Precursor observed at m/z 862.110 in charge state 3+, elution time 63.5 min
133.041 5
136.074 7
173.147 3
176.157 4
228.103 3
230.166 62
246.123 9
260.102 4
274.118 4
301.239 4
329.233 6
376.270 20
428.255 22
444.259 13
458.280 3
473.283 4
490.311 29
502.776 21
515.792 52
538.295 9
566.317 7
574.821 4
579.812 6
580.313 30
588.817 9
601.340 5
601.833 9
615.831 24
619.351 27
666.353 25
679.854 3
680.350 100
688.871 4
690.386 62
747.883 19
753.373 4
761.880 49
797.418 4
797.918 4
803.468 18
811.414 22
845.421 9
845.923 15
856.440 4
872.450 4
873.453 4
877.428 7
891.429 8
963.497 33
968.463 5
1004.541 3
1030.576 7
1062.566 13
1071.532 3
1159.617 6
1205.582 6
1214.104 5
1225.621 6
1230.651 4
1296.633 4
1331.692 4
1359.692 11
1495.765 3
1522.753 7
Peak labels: y1 +K[TMT6plex] 376.270 | y2 +N 490.311 | y3 +E 619.351 | y4 +A 690.386 | y5 +I 803.468 | y6 +C[Carbamidomethyl] 963.497 | y7 +V 1062.566 | y8 +Y 1225.621 | b1 +[TMT6plex]-V 329.233 | b2 +D 444.259 | b4^2 +K[TMT6plex]N 458.280 | b5 +D 1030.576 | b5^2 515.792 | b6 +E 1159.617 | b6^2 580.313 | b7 +A 1230.651 | b7^2 615.831 | b8 +E 1359.692 | b8^2 680.350 | b9 +Y 1522.753 | b9^2 761.880 | b10^2 +V 811.414 | b11^2 +C[Carbamidomethyl] 891.429 | y2-17 473.283 | y3-18 601.340 | b9-17^2 753.373 | a1 301.239 | a8 1331.692 | precursor-17^3 856.440 | C[Carbamidomethyl]I-28 internal 246.123 | VC[Carbamidomethyl] internal 260.102 | C[Carbamidomethyl]I internal 274.118 | C(cam) immonium 133.041 | Y immonium 136.074 | tag ion 230.166
Possible identities: {"[TMT6plex]-VDK[TMT6plex]NDEAEYVC[Carbamidomethyl]IAENK[TMT6plex]": "very strong"}
Elemental formula: C103[13C]12H185N24[15N]3O37S | Monoisotopic mass: 2583.3459 Da | Intensity explained: 75% | Bonds covered: 14 of 15 | Source protein: Neural cell adhesion molecule 1 (Ncam1, P13595) | Protein positions: 278-293 | Protein's organism: Mus musculus | Neutral mass: 2583.308 Da

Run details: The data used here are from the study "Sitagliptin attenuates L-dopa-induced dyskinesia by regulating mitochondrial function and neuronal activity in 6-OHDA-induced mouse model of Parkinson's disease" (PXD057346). Sample species: Mus musculus. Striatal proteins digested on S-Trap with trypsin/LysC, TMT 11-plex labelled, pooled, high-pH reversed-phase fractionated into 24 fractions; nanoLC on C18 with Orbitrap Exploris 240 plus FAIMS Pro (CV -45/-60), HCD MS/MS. Sample details: run type: fraction series; material: striatum; mixed conditions: vehicle + L-dopa and sitagliptin + L-dopa; fraction: fraction 09. Proteins were cut into peptides with trypsin. Peptides were fragmented with HCD and the spectra were recorded on Orbitrap Exploris 240.